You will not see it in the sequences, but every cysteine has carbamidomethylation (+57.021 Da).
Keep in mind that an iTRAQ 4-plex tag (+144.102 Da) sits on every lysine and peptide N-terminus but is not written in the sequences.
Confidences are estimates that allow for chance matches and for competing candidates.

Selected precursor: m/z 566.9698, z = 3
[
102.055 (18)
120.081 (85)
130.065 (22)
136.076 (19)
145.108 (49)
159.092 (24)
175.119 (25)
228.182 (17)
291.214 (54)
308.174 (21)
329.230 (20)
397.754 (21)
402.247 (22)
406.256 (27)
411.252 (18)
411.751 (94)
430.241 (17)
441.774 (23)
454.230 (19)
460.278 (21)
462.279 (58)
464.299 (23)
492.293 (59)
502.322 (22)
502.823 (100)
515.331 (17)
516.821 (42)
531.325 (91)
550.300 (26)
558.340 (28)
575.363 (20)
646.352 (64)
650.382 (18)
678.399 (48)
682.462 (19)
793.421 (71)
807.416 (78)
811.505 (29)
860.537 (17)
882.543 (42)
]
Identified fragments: 175.119 y1, 531.325 y5, 646.352 y6, 793.421 y7, 329.230 b2, 492.293 b3, 807.416 b5, 464.299 a3, 102.055 imm. E, 120.081 imm. F, 136.076 imm. Y, 159.092 imm. W, 145.108 cleaved tag
Likeliest peptide: IAYWEVFDGSVIR (almost certain, 99%)
Chemical formula: C78[13C]3H119N18[15N]O21
Theoretical neutral mass: 1697.8899 Da
Intensity explained: 42%
Bond coverage: 7 of 12
From protein: Cilia- and flagella-associated protein 52 (Cfap52, Q5F201)
Position in protein: 526-538
Protein's organism: Mus musculus
Stretches of unproven order: I1-A2, W4-E5, G9-I12

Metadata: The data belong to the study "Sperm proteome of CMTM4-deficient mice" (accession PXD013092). In terms of species, the sample is from Mus musculus. Recorded for this sample: material: sperm; itraq mix: Cmtm4 knockout and wild type. For digestion, trypsin was used. Acquisition was done on Q Exactive.